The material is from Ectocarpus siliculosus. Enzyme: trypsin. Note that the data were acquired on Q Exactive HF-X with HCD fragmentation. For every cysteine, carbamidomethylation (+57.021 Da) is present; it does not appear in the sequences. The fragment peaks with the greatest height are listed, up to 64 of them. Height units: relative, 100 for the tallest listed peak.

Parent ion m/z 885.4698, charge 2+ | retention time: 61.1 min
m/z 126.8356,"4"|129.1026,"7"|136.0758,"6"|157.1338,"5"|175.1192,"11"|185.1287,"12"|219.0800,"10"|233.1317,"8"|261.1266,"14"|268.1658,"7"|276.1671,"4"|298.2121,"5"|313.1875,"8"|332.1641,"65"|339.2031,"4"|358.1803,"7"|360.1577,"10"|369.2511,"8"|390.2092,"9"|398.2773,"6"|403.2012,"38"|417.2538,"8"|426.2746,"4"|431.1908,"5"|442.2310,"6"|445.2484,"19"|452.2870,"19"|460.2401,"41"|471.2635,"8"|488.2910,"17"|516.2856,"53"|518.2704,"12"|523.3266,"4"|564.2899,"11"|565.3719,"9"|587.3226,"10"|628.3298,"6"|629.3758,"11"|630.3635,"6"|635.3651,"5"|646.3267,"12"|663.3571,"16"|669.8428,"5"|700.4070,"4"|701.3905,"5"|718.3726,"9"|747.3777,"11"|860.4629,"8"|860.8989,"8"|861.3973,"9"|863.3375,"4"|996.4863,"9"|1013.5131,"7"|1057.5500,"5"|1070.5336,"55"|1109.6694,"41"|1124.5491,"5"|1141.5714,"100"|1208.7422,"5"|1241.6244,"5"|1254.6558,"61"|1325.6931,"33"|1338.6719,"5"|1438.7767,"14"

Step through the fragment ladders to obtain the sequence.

The precursor is at m/z 885.4698, its charge is 2+, and its neutral mass is 1768.925 Da.

y series, C-terminal end first, starting from the mass of water plus a proton (19.018):
y1 175.1192: +156.1014 = R
y2 276.1671: +101.0479 = T
y3 390.2092: +114.0421 = N
y4 518.2704: +128.0612 = Q
y5 646.3267: +128.0563 = Q
y6 747.3777: +101.0510 = T
y7 860.4629: +113.0852 = L/I
y8 1013.5131: +153.0502 = H(+15.99)
y9 1070.5336: +57.0205 = G
y10 1141.5714: +71.0378 = A
y11 1254.6558: +113.0844 = L/I
y12 1325.6931: +71.0373 = A
y13 1438.7767: +113.0836 = L/I
Remaining mass between the last y ion and MH+: 331.16 = a gap, left open

The b series is read from the N-terminus and starts from a proton (1.007):
b2 185.1287: +184.1214 = a gap that could be A + L/I
b3 332.1641: +147.0354 = M(+15.99)
b4 445.2484: +113.0843 = L/I
b5 516.2856: +71.0372 = A
b6 629.3758: +113.0902 = L/I
b7 700.4070: +71.0312 = A

Sequence with mass gaps: [184.1214]M[Oxidation]LALAGH[Oxidation]LTQQNTR. I and L are not distinguished.

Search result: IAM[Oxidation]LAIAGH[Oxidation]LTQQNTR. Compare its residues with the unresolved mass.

184.1214 Da is IA, whose residues add up to 184.121.
The whole peptide comes to 1768.925 Da, against 1768.925 measured.

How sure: 90%
Fragment assignments: 1141.57 = y10; 332.16 = b3; 1254.66 = y11; 1070.53 = y9; 516.29 = b5; 403.20 = int AM[Oxidation]LA; 1325.69 = y12; 445.25 = b4; 452.29 = b5-CH4SO; 488.29 = a5; 663.36 = y12^2+; 1438.78 = y13; 261.13 = int M[Oxidation]L; 185.13 = b2; 646.33 = y5; 518.27 = y4; 175.12 = y1; 629.38 = b6; 747.38 = y6; 219.08 = int AM[Oxidation]; 390.21 = y3; 565.37 = b6-CH4SO; 996.49 = y8-NH3; 417.25 = a4; 860.46 = y7; 313.19 = int AIAG; 369.25 = int LAIA; 233.13 = int M[Oxidation]L-CO; 268.17 = b3-CH4SO; 1013.51 = y8; 298.21 = int LAI; 1124.55 = y10-NH3; 157.13 = a2; 276.17 = y2; 700.41 = b7